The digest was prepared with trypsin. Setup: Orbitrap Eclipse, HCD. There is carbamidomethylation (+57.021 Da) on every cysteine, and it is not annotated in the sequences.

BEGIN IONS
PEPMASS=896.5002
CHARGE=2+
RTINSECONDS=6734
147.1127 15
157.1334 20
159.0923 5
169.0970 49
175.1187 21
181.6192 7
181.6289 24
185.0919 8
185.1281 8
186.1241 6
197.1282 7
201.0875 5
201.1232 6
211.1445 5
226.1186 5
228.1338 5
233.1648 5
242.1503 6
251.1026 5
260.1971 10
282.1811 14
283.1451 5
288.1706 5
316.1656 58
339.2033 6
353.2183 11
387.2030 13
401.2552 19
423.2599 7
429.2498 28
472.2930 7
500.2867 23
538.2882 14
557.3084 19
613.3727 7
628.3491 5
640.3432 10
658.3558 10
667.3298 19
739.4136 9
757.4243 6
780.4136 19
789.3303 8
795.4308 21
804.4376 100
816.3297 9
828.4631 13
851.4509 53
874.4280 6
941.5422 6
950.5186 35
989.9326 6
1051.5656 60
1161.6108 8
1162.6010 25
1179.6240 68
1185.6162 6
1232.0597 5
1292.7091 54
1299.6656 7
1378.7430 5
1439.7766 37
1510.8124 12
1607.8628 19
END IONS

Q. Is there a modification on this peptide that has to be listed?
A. No modifications to list.

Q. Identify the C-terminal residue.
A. It is lysine (K).

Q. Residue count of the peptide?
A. Its length is 16 residues.

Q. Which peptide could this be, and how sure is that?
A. ALPAFLQTVALEDYLK
Probability: 99%
Runners-up: none

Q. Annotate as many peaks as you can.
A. 147.1127 y(1) | 157.1334 a(2) | 169.0970 internal-PA | 185.1281 b(2) | 201.1232 internal-TV | 211.1445 internal-LP | 242.1503 internal-LQ | 260.1971 y(2) | 282.1811 b(3) | 316.1656 internal-PAF | 353.2183 b(4) | 423.2599 y(3) | 429.2498 internal-LPAF | 472.2930 a(5) | 500.2867 b(5) | 538.2882 y(4) | 557.3084 internal-PAFLQ | 613.3727 b(6) | 658.3558 internal-PAFLQT | 667.3298 y(5) | 780.4136 y(6) | 795.4308 y(14)-H2O++ | 804.4376 y(14)++ | 851.4509 y(7) | 941.5422 b(9) | 950.5186 y(8) | 1051.5656 y(9) | 1161.6108 y(10)-H2O | 1162.6010 y(10)-NH3 | 1179.6240 y(10) | 1292.7091 y(11) | 1439.7766 y(12) | 1510.8124 y(13) | 1607.8628 y(14)

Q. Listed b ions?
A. b2, b3, b4, b5, b6 and b9.